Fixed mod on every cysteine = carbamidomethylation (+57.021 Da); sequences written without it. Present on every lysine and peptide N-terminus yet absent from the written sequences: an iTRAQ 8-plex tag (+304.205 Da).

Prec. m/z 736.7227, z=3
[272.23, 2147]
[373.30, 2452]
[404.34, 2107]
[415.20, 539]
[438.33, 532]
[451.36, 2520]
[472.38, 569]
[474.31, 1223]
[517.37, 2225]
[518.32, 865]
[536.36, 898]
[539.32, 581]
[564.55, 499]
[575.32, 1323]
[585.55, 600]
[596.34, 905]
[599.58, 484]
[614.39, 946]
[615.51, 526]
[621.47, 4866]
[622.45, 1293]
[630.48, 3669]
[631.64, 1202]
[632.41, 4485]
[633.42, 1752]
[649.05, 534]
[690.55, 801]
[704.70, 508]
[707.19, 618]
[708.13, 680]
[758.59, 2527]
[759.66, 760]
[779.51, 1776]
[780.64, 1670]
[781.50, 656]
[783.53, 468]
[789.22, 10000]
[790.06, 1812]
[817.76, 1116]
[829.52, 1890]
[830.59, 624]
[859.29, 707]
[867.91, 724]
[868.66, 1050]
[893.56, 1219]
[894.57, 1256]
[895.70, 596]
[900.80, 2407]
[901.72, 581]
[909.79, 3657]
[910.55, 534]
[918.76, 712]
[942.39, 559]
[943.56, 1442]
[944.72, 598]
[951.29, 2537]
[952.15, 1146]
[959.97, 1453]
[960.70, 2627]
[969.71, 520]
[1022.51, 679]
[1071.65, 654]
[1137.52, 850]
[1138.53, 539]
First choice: VLIQANQDENFGTTTPR
Probability correct: 99%
Modified residues: only the fixed ones
Formula: C88[13C]7H154N27[15N]O32
Monoisotopic mass: 2207.1489 Da
Precursor error: -1.2 ppm
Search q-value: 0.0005
Protein match: Nuclear pore complex protein Nup107 (Nup107, P52590)
Location: 32-48
Measured neutral mass: 2207.146 Da
Labelled peaks: 272.23 y2; 373.30 y3; 404.34 b1; 438.33 y8-18^2; 474.31 y4; 517.37 b2; 518.32 b2 isotope; 536.36 b7^2; 575.32 y5; 614.39 y6-18; 630.48 b3; 631.64 b3 isotope; 632.41 y6; 690.55 y12^2; 758.59 b4; 759.66 b4 isotope; 779.51 y7; 789.22 b11^2; 817.76 b12^2; 829.52 b5; 830.59 b5 isotope; 867.91 b13^2; 893.56 y8; 909.79 b14-18^2; 918.76 b14^2; 943.56 b6; 944.72 b6 isotope; 1022.51 y9; 1071.65 b7; 1137.52 y10; 1138.53 y10 isotope

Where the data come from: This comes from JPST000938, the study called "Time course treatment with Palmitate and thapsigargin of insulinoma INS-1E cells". Taxon: Rattus rattus. Recorded for this sample: material: INS-1E insulinoma cells; strain: INS-1E. Proteins were subjected to digestion with trypsin. Acquisition details: instrument LTQ Orbitrap Velos, fragmentation CID. Low-resolution MS/MS; allow 0.5 m/z on fragment masses.